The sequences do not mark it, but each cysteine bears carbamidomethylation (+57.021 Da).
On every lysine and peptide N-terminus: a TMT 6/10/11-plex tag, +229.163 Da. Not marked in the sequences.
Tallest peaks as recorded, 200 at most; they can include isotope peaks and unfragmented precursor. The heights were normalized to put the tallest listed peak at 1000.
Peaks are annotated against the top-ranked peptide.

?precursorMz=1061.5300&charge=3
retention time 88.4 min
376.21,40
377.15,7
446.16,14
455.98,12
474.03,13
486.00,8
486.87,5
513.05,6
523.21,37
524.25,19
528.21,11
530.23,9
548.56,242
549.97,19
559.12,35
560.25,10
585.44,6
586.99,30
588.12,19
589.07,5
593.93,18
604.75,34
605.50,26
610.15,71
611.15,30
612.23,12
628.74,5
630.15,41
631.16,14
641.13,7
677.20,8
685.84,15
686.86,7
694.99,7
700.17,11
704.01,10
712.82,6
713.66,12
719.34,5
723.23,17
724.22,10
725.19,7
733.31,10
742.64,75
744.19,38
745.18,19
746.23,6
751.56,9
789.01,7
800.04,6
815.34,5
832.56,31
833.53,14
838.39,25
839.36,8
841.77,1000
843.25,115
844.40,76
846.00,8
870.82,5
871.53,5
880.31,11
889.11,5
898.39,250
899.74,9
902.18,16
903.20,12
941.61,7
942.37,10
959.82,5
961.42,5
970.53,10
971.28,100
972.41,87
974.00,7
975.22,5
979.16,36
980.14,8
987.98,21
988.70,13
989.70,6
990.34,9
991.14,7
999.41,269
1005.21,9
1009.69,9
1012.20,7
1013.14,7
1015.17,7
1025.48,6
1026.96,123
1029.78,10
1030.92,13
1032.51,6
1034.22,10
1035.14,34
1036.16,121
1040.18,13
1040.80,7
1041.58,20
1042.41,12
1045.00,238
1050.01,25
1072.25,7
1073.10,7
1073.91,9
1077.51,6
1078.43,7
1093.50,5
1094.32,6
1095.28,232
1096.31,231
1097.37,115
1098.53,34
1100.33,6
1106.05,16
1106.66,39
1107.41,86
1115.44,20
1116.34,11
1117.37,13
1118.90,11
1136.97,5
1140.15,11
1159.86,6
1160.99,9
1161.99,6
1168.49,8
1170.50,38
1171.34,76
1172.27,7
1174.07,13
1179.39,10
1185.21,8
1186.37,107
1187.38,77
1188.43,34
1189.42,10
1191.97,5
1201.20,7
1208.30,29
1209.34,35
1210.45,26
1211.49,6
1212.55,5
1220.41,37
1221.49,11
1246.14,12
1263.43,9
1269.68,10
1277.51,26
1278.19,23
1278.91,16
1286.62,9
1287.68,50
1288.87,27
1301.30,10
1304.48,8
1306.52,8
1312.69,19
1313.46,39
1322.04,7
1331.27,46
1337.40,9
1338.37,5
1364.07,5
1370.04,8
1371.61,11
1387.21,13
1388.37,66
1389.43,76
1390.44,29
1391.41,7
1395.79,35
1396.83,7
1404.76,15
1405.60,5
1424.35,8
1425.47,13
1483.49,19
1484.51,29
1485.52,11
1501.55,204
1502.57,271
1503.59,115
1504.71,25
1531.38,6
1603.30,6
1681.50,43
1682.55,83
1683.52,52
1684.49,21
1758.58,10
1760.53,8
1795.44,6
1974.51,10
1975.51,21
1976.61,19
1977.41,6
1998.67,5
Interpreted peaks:
376.21,y1
377.15,y1 isotope
523.21,y2
548.56,y7^2+
559.12,b3
560.25,b3 isotope
604.75,y8^2+
610.15,y3
611.15,y3 isotope
630.15,b4
631.16,b4 isotope
744.19,b5
745.18,b5 isotope
838.39,y5
839.36,y5 isotope
841.77,y12^2+
843.25,b6
844.40,b6 isotope
898.39,y13^2+
971.28,b7
987.98,b17^2+
999.41,y15^2+
1045.00,b18^2+
1095.28,y7
1170.50,y19^2+
1186.37,b10
1187.38,b10 isotope
1220.41,y20^2+
1388.37,b12
1484.51,b13-NH3
1485.52,b13-NH3 isotope
1501.55,b13
1681.50,y12
Best hit: SEIANVQSGAN[Deamidated]SLPCSELPCDLSFK [toss-up, 40%]; or SEIAN[Deamidated]VQSGANSLPCSELPCDLSFK [toss-up, 40%]; or SEIANVQ[Deamidated]SGANSLPCSELPCDLSFK [long shot, 5%]
The fragments leave the site open.
From protein: Reticulon-4 (Rtn4, Q99P72)
Precursor neutral mass: 3181.568 Da

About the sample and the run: The biological material was derived from Mus musculus. Digested with trypsin. Fragmented using CID. Fragment m/z values are accurate only to about 0.5.